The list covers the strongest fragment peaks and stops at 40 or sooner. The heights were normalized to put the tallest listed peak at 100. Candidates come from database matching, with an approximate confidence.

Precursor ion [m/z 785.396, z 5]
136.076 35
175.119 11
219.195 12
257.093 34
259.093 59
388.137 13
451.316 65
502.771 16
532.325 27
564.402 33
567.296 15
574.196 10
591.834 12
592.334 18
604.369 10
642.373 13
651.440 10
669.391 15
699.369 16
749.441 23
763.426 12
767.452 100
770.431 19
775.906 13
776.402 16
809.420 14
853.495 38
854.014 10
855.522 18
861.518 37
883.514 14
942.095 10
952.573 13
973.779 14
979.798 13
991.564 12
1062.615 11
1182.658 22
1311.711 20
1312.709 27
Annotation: 451.316 y1, 564.402 y2, 855.522 y4, 809.420 y17 3+, 604.369 b2, 136.076 immonium Y
Possible peptides:
1) (+304.21)-WISETTEATSSPNEM(+15.99)VQFHAM(+15.99)QLLYQIK(+304.21) | tentative, 60%

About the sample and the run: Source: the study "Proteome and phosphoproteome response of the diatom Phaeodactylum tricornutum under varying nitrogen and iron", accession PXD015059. Species sampled: Phaeodactylum tricornutum. Experimental condition: material: cells. The proteins underwent trypsin digestion. The peptides were measured on LTQ Orbitrap Velos.